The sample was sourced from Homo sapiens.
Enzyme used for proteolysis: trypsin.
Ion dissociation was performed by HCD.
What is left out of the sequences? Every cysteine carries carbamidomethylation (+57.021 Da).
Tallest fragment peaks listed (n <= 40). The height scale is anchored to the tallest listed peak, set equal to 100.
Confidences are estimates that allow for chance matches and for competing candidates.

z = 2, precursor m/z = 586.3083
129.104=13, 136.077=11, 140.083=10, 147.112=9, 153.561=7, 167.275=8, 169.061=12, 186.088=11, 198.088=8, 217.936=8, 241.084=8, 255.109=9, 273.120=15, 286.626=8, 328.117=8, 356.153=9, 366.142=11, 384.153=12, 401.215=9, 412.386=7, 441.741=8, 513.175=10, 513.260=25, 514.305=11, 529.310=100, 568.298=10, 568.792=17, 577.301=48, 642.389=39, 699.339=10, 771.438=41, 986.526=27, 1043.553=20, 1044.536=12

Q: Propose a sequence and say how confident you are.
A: QGSQELPREK - 0.99

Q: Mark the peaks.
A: {"y1": 147.112, "y4": 529.310, "y5": 642.389, "y6": 771.438, "y8": 986.526, "y9": 1043.553, "b2": 186.088, "b3": 273.120, "b9++": 513.260, "y1-H2O": 129.104, "y7-NH3++": 441.741, "b2-NH3": 169.061, "b3-H2O": 255.109, "b4-NH3": 384.153, "precursor-H2O++": 577.301}

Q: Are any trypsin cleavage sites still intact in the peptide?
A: Missed after R8; count 1.